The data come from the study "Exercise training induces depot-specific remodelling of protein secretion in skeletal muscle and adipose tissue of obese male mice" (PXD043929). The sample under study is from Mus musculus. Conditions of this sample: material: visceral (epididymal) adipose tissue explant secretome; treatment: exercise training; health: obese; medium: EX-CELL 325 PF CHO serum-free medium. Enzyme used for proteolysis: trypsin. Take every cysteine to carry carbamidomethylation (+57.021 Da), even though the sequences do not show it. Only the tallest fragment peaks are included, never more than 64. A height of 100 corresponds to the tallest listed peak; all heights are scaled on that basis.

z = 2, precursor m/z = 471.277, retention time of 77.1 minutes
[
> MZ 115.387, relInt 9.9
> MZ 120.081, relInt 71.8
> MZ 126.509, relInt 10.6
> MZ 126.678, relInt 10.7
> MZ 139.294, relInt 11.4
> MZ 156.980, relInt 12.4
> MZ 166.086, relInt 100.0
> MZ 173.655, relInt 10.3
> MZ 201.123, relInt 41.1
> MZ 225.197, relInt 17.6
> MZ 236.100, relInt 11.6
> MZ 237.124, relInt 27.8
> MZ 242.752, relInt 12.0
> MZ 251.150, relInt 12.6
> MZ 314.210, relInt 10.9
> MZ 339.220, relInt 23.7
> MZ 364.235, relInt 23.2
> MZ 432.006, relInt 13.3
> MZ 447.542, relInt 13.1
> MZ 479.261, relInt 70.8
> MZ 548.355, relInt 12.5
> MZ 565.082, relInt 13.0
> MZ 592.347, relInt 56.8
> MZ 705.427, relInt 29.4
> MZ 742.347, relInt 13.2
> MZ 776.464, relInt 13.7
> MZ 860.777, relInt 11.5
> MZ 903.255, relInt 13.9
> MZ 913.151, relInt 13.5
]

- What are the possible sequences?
  DLLHLLAF
Probability: 0.95

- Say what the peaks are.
  imm(F)	120.081
y1+	166.086
a2+	201.123
y2+	237.124
int(LH)	251.150
a3+	314.210
int(LLH)	364.235
b4+	479.261
b5+	592.347
b6+	705.427
b7+	776.464

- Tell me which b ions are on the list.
  b4, b5, b6 and b7.

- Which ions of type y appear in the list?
  y1 and y2.

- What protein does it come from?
  Leptin (Lep, P41160), residues 106 to 113.